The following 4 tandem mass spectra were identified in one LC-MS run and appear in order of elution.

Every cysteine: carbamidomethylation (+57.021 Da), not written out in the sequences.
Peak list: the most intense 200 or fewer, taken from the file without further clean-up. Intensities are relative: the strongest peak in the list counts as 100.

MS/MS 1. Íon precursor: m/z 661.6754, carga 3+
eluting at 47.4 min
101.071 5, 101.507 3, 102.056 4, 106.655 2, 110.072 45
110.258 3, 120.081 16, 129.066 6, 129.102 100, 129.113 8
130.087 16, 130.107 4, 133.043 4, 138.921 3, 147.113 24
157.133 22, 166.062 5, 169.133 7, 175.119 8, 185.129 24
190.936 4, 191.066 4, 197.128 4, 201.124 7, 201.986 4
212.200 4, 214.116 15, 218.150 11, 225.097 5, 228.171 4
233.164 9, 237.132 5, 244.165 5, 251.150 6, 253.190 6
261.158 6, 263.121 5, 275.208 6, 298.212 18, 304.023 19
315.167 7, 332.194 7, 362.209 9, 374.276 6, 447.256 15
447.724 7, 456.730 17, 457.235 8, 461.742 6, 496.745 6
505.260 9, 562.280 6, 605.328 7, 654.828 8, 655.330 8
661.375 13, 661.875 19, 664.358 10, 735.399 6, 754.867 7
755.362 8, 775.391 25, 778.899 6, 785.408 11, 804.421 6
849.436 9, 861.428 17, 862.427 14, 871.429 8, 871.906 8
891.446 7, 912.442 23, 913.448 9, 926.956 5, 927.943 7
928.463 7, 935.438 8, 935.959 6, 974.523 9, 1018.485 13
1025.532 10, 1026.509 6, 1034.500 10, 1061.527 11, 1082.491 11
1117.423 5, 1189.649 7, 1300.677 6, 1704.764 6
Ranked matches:
  KLAENTQHSLGEIDSNVK (confidence 0.99)
Bond coverage: 10 of 17 | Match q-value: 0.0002
Interpreted peaks: 101.071 -> imm. Q | 102.056 -> imm. E | 110.072 -> imm. H | 129.102 -> y1-H2O | 130.087 -> y1-NH3 | 130.107 -> y1-H2O M+1 | 147.113 -> y1 | 228.171 -> y2-H2O | 447.256 -> y4 | 461.742 -> b8²⁺ | 496.745 -> b9-NH3²⁺ | 505.260 -> b9²⁺ | 562.280 -> y5 | 654.828 -> b12²⁺ | 655.330 -> y12-NH3²⁺ | 785.408 -> b7 | 804.421 -> y7 | 861.428 -> y8 | 862.427 -> y8 M+1 | 871.429 -> y16²⁺ | 974.523 -> y9 | 1061.527 -> y10
Likely also present: IAILHSQVENAK/2 at m/z 661.87, with 185.129 -> b2 | 218.150 -> y2 | 298.212 -> b3 | 332.194 -> y3 | 775.391 -> y7 | 1025.532 -> y9

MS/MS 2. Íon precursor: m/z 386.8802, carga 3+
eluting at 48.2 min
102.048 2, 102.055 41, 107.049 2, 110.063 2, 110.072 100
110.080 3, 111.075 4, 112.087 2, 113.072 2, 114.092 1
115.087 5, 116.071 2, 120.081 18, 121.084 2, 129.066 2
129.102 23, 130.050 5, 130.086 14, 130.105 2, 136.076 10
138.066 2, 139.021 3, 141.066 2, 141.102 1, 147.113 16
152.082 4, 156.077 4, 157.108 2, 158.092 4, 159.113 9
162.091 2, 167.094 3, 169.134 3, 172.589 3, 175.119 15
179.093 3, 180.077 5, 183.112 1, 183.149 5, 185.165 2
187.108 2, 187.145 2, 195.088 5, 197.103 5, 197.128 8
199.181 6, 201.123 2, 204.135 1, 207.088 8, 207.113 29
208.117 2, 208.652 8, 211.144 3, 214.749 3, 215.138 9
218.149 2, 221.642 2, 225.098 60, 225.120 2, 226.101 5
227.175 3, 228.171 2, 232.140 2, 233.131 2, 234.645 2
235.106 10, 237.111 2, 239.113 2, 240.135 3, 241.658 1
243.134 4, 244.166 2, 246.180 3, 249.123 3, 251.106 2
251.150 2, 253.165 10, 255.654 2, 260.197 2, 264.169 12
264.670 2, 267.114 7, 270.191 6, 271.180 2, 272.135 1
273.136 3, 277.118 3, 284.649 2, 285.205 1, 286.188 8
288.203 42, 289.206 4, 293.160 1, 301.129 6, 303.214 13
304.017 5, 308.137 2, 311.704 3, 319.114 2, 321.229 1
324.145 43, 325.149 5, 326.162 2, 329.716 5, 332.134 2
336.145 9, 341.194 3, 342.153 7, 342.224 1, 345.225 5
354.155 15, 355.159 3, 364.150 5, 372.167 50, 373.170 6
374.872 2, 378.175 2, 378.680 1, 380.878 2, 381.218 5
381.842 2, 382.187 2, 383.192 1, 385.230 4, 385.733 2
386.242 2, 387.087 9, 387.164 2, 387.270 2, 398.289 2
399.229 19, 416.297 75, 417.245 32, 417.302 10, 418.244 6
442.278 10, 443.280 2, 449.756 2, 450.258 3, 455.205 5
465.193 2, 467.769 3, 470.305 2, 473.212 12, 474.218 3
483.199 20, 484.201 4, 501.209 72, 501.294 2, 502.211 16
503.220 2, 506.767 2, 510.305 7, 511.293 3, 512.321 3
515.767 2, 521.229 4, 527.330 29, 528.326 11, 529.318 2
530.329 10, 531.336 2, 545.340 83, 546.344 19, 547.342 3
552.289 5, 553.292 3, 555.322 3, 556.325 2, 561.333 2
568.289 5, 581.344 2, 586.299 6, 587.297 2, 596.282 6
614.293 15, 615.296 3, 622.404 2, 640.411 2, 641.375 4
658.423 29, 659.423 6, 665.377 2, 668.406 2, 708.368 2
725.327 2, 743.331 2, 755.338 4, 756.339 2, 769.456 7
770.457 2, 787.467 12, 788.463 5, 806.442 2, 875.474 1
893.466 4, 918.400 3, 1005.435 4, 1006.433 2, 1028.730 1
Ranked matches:
  HSFELELRK (confidence 0.99)
Bond coverage: 8 of 8 | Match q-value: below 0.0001
Interpreted peaks: 102.055 -> imm. E | 110.072 -> imm. H | 111.075 -> imm. H M+1 | 112.087 -> imm. R-NH3 | 120.081 -> imm. F | 121.084 -> imm. F M+1 | 129.102 -> y1-H2O | 130.086 -> y1-NH3 | 130.105 -> y1-H2O M+1 | 147.113 -> y1 | 197.103 -> a2 | 207.088 -> b2-H2O | 207.113 -> internal SF-CO | 208.117 -> internal SF-CO M+1 | 208.652 -> y3²⁺ | 215.138 -> internal EL-CO | 225.098 -> b2 | 226.101 -> b2 M+1 | 235.106 -> internal SF | 243.134 -> internal EL | 249.123 -> internal FE-CO | 251.106 -> b4²⁺ | 264.169 -> y4-H2O²⁺ | 264.670 -> y4-H2O²⁺ M+1 | 270.191 -> internal LR | 277.118 -> internal FE | 285.205 -> y2-H2O | 286.188 -> y2-NH3 | 303.214 -> y2 | 329.716 -> y5²⁺ | 341.194 -> y8³⁺ | 354.155 -> b3-H2O | 355.159 -> b3-H2O M+1 | 364.150 -> internal SFE | 372.167 -> b3 | 373.170 -> b3 M+1 | 380.878 -> parent-H2O³⁺ | 385.230 -> y6-H2O²⁺ | 385.733 -> y6-H2O²⁺ M+1 | 398.289 -> y3-H2O | 416.297 -> y3 | 417.302 -> y3 M+1 | 467.769 -> y7²⁺ | 473.212 -> a4 | 474.218 -> a4 M+1 | 483.199 -> b4-H2O | 484.201 -> b4-H2O M+1 | 501.209 -> b4 | 502.211 -> b4 M+1 | 506.767 -> b8²⁺ | 512.321 -> internal LELR | 527.330 -> y4-H2O | 545.340 -> y4 | 546.344 -> y4 M+1 | 547.342 -> y4 M+2 | 586.299 -> a5 | 587.297 -> a5 M+1 | 596.282 -> b5-H2O | 614.293 -> b5 | 615.296 -> b5 M+1 | 640.411 -> y5-H2O | 658.423 -> y5 | 659.423 -> y5 M+1 | 725.327 -> b6-H2O | 743.331 -> b6 | 769.456 -> y6-H2O | 770.457 -> y6-H2O M+1 | 787.467 -> y6

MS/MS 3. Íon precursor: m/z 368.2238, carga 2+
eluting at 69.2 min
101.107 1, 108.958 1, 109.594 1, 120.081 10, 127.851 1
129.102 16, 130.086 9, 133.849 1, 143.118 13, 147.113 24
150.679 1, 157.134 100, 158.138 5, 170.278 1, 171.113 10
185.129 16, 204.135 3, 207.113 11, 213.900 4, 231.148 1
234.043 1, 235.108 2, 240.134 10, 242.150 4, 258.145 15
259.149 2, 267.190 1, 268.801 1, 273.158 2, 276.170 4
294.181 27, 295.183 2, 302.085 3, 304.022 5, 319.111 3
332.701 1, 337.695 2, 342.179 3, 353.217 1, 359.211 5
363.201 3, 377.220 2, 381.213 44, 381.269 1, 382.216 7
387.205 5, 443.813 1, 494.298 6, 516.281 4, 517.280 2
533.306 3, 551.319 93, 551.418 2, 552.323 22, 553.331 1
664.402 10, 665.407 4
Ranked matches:
  ALGISFK (confidence 0.99)
Bond coverage: 6 of 6 | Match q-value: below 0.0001
Interpreted peaks: 101.107 -> imm. K | 120.081 -> imm. F | 129.102 -> y1-H2O | 130.086 -> y1-NH3 | 143.118 -> internal LG-CO | 147.113 -> y1 | 157.134 -> a2 | 158.138 -> a2 M+1 | 171.113 -> internal LG | 185.129 -> b2 | 207.113 -> internal SF-CO | 235.108 -> internal SF | 240.134 -> internal GIS-H2O | 242.150 -> b3 | 258.145 -> internal GIS | 259.149 -> internal GIS M+1 | 276.170 -> y2-H2O | 294.181 -> y2 | 295.183 -> y2 M+1 | 332.701 -> y6²⁺ | 363.201 -> y3-H2O | 381.213 -> y3 | 382.216 -> y3 M+1 | 494.298 -> y4 | 533.306 -> y5-H2O | 551.319 -> y5 | 552.323 -> y5 M+1 | 553.331 -> y5 M+2 | 664.402 -> y6 | 665.407 -> y6 M+1

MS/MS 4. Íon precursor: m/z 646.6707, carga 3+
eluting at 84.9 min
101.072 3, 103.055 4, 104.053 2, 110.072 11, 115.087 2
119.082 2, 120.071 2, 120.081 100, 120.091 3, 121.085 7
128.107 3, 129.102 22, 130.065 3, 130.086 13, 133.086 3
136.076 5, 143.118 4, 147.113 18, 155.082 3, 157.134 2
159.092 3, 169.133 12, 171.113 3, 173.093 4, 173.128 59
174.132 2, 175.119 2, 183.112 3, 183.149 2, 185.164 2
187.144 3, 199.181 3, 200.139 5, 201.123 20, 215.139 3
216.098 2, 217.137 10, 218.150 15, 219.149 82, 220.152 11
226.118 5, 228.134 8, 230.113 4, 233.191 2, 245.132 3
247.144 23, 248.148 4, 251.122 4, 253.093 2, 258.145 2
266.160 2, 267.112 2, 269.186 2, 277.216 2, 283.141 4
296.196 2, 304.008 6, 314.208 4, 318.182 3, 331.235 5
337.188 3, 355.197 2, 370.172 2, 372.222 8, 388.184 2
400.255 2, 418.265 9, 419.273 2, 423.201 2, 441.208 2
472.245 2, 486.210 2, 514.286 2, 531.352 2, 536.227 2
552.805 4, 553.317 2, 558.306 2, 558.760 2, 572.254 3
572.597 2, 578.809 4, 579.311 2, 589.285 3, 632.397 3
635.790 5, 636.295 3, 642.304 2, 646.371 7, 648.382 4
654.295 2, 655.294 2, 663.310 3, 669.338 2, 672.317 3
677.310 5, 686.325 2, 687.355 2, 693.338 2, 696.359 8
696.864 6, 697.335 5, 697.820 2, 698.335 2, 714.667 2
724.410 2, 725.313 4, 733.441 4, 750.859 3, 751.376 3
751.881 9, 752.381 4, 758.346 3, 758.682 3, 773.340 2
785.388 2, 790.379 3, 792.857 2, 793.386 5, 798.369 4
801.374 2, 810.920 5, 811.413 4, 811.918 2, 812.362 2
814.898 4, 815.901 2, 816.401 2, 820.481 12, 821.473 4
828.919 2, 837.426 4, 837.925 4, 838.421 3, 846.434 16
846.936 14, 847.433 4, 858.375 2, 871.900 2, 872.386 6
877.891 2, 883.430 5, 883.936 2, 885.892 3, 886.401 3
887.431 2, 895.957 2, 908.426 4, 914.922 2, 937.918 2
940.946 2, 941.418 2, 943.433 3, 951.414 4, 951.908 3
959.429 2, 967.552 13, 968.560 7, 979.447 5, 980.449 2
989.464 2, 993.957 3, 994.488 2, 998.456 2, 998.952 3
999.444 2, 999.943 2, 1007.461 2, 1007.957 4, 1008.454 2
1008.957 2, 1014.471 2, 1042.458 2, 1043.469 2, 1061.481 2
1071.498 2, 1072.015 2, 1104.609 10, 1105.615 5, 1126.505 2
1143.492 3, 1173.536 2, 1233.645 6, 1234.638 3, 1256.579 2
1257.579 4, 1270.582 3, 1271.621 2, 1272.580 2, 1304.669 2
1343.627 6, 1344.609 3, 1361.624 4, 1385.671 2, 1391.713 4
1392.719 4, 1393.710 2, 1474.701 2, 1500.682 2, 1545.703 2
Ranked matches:
  FVATQSAEHFSTTLSLAK (confidence 0.99)
Bond coverage: 16 of 17 | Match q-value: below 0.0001
Interpreted peaks: 101.072 -> imm. Q | 110.072 -> imm. H | 120.081 -> imm. F | 121.085 -> imm. F M+1 | 129.102 -> y1-H2O | 130.086 -> y1-NH3 | 143.118 -> internal VA-CO | 147.113 -> y1 | 155.082 -> internal AT-H2O | 171.113 -> internal VA | 173.093 -> internal AT | 187.144 -> internal TL-CO | 200.139 -> y2-H2O | 201.123 -> y2-NH3 | 215.139 -> internal TL | 216.098 -> internal QS | 218.150 -> y2 | 219.149 -> a2 | 220.152 -> a2 M+1 | 230.113 -> internal TQ | 247.144 -> b2 | 248.148 -> b2 M+1 | 314.208 -> y3-NH3 | 318.182 -> b3 | 331.235 -> y3 | 388.184 -> internal ATQS | 400.255 -> y4-H2O | 418.265 -> y4 | 419.273 -> y4 M+1 | 531.352 -> y5 | 552.805 -> y10²⁺ | 632.397 -> y6 | 687.355 -> b7-H2O | 696.359 -> y13²⁺ | 696.864 -> y13²⁺ M+1 | 733.441 -> y7 | 751.376 -> y14-H2O²⁺ | 810.920 -> y15²⁺ | 820.481 -> y8 | 837.426 -> y16-H2O²⁺ | 837.925 -> y16-H2O²⁺ M+1 | 838.421 -> y16-H2O²⁺ M+2 | 846.434 -> y16²⁺ | 846.936 -> y16²⁺ M+1 | 847.433 -> y16²⁺ M+2 | 887.431 -> b17-H2O²⁺ | 895.957 -> y17²⁺ | 967.552 -> y9 | 968.560 -> y9 M+1 | 1104.609 -> y10 | 1105.615 -> y10 M+1 | 1233.645 -> y11 | 1234.638 -> y11 M+1 | 1304.669 -> y12 | 1391.713 -> y13 | 1392.719 -> y13 M+1

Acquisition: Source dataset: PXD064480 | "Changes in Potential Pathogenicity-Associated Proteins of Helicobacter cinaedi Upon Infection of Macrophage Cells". The sample comes from Helicobacter cinaedi CCUG 18818 = ATCC BAA-847. Experimental condition: strain: ATCC BAA-847. Protein digestion was performed with trypsin. Acquired on Q Exactive HF.